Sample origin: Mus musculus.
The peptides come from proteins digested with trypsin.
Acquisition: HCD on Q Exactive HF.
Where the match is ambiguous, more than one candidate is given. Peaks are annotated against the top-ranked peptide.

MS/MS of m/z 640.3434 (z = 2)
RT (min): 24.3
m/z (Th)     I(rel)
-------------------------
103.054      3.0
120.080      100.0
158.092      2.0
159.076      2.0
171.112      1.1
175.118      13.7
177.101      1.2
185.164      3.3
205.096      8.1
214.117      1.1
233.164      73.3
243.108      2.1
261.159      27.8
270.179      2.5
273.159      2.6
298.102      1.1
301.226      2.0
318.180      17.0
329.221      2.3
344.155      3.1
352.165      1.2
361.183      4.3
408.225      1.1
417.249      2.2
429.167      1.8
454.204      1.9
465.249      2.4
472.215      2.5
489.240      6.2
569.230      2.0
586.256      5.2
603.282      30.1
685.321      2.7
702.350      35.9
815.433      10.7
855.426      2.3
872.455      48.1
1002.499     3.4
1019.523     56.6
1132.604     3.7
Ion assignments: 120.080 is imm F | 158.092 is y1-NH3+ | 171.112 is internal GL | 175.118 is y1+ | 177.101 is internal FG-CO | 205.096 is internal FG | 214.117 is internal VN | 233.164 is a2+ | 243.108 is internal NQ | 261.159 is b2+ | 270.179 is internal GLV | 318.180 is internal LFG | 344.155 is y2-NH3+ | 361.183 is y2+ | 408.225 is b3+ | 417.249 is internal FGLV | 465.249 is b4+ | 472.215 is y3-NH3+ | 489.240 is y3+ | 586.256 is y4-NH3+ | 603.282 is y4+ | 685.321 is y5-NH3+ | 702.350 is y5+ | 815.433 is y6+ | 855.426 is y7-NH3+ | 872.455 is y7+ | 1002.499 is y8-NH3+ | 1019.523 is y8+ | 1132.604 is y9+
Leading candidate: FLFGLVNQE[Carbamidomethyl]R - probable, 90%
Mods: carbamidomethylation on E9
Theoretical neutral mass: 1278.6721 Da
Intensity explained: 95%
Order taken from the database: none